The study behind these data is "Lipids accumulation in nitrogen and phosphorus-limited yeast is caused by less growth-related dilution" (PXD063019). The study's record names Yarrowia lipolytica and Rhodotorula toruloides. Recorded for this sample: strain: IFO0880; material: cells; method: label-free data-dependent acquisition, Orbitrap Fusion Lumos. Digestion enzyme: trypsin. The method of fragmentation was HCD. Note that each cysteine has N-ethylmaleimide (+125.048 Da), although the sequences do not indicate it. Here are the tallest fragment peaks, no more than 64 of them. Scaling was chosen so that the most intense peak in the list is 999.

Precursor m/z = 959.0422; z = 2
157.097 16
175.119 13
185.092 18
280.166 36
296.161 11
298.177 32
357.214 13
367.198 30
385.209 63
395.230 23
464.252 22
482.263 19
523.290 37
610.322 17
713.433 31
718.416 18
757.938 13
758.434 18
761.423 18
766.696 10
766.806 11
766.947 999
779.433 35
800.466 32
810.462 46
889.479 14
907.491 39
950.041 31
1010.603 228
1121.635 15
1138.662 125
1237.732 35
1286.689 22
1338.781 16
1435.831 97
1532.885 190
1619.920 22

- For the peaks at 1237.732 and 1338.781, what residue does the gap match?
  The step is 101.049; threonine (T) has residue mass 101.048 and matches it.

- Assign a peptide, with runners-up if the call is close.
  SPLSPPTVQPISPSVAAIR (confidence 0.99)

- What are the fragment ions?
  157.097	a2
175.119	y1
185.092	b2
280.166	b3-H2O
296.161	int PPT
298.177	b3
357.214	a4
367.198	b4-H2O
385.209	b4
395.230	int PLSP
464.252	b5-H2O
482.263	b5
523.290	int PPTVQ
713.433	y7
718.416	y14^2+
757.938	y15-H2O^2+
758.434	y15-NH3^2+
761.423	b8-H2O
766.947	y15^2+
779.433	b8
800.466	y8
810.462	y16^2+
889.479	b9-H2O
907.491	b9
950.041	parent-H2O^2+
1010.603	y10
1121.635	y11-NH3
1138.662	y11
1237.732	y12
1338.781	y13
1435.831	y14
1532.885	y15
1619.920	y16

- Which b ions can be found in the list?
  b2, b3, b4, b5, b8 and b9.